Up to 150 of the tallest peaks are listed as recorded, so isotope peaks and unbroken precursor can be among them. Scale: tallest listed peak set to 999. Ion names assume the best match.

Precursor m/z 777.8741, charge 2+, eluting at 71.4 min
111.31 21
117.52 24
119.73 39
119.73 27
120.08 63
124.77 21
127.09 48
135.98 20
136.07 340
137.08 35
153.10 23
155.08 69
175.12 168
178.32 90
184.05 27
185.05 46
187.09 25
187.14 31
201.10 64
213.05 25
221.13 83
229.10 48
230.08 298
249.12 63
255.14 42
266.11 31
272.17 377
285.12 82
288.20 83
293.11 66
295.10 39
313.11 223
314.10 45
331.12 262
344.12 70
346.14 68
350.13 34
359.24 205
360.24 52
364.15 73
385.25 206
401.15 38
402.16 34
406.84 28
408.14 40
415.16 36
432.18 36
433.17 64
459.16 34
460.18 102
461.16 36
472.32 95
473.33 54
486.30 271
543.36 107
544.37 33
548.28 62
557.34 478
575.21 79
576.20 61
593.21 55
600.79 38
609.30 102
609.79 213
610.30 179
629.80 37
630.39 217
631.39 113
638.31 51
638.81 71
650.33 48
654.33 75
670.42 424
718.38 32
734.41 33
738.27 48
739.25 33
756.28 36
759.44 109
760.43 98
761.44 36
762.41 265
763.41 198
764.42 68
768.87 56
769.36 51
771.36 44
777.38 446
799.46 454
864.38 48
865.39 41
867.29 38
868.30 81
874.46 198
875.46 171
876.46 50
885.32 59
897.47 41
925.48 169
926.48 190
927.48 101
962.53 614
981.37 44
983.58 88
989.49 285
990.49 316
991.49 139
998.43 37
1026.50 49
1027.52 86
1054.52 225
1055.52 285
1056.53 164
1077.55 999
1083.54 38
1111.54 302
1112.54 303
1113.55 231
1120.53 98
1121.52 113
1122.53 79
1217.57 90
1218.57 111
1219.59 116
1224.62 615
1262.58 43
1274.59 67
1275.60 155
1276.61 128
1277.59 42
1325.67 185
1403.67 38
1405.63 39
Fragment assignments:
  175.12 y1+ +R
  272.17 y2+ +P
  385.25 y3+ +L
  486.30 y4+ +T
  557.34 y5+ +A
  670.42 y6+ +I
  799.46 y7+ +E
  962.53 y8+ +Y
  1077.55 y9+ +D
  1224.62 y10+ +F
  1325.67 y11+ +T
  230.08 b2+ +DN
  331.12 b3+ +T
  593.21 b5+ +FD
  756.28 b6+ +Y
  885.32 b7+ +E
  255.14 y2-NH3+
  654.33 y11-H2O++
  213.05 b2-NH3+
  313.11 b3-H2O+
  314.10 b3-NH3+
  460.18 b4-H2O+
  461.16 b4-NH3+
  575.21 b5-H2O+
  576.20 b5-NH3+
  738.27 b6-H2O+
  739.25 b6-NH3+
  868.30 b7-NH3+
  981.37 b8-NH3+
  768.87 prec-H2O++
  769.36 prec-NH3++
  221.13 int TF-CO
  249.12 int TF
  293.11 int YE
  346.14 int TFD-H2O
  364.15 int TFD
  408.14 int DYE
  120.08 immonium F
  136.07 immonium Y
  137.08 immonium Y 13C
Match: DNTFDYEIATLPR
Confidence: 0.99
PTMs: none
Calculated mass: 1553.7362 Da
Precursor mass error: -1.6 ppm
Bond coverage: 11 of 12
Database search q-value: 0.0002
Neutral mass: 1553.734 Da
Order not shown by the fragments: D1-N2
Looks chimeric with: YRVETLYEGPMDDESAIAIR (3+, m/z 776.71): y2+ 288.20, y3+ 359.24, y4+ 472.32, y5+ 543.36, b4+ 548.28, y6+ 630.39, y7+ 759.44, b6+ 762.41, y8+ 874.46, b7+ 925.48, y9+ 989.49, b8+ 1054.52, b9+ 1111.54, y10+ 1120.53, y11+ 1217.57, y12+ 1274.59

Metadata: Organisms in this study: Yarrowia lipolytica and Rhodotorula toruloides. Sample conditions: strain: IFO0880; material: cells; method: label-free data-dependent acquisition, Orbitrap Fusion Lumos. Enzyme: trypsin. The data were collected using HCD fragmentation.